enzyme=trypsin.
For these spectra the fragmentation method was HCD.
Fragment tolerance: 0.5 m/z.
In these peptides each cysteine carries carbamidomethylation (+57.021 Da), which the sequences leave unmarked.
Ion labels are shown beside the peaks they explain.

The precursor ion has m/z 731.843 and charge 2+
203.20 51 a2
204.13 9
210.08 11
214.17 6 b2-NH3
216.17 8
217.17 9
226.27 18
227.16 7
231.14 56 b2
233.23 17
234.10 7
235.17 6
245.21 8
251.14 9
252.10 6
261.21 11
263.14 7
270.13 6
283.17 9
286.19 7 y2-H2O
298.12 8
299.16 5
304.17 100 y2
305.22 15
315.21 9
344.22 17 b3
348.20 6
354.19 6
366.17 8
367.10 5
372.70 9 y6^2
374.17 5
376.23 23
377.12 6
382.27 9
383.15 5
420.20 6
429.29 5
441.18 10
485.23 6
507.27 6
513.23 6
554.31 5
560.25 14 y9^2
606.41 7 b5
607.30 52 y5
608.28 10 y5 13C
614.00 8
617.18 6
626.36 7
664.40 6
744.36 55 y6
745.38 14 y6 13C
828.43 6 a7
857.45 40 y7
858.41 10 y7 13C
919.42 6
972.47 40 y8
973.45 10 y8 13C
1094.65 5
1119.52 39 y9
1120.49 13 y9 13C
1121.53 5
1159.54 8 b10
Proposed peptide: VMLFDLHGMDER (0.99)
Elemental formula: C63H99N17O19S2
Calculated monoisotopic mass: 1461.6745 Da
Bonds covered: 7 of 11
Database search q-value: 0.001
Specificity: one end was not made by the enzyme